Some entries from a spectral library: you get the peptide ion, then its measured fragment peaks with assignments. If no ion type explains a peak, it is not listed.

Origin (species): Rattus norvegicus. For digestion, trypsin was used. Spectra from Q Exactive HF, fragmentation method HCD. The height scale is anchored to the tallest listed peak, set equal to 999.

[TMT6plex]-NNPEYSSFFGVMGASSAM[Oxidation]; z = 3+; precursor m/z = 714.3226
104.053 51 imm. M
120.081 999 imm. F
136.076 639 imm. Y
166.053 294 y1
230.171 306 intact tag
237.090 127 y2
324.123 57 y3
411.153 51 y4
458.258 163 b2
670.252 51 y7
684.353 334 b4
847.421 102 b5
934.450 58 b6
1003.467 170 b7-H2O
1021.481 103 b7
1168.544 78 b8
Conf.: 99%

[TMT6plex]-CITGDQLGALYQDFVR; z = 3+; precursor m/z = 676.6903
120.081 999 imm. F
136.076 169 imm. Y
175.119 127 y1
230.171 381 intact tag
421.256 110 y3
547.308 96 b3
604.328 98 b4
664.342 174 y5
719.360 238 b5
827.405 337 y6
847.418 400 b6
940.493 110 y7
1068.549 295 y9
Conf.: 99%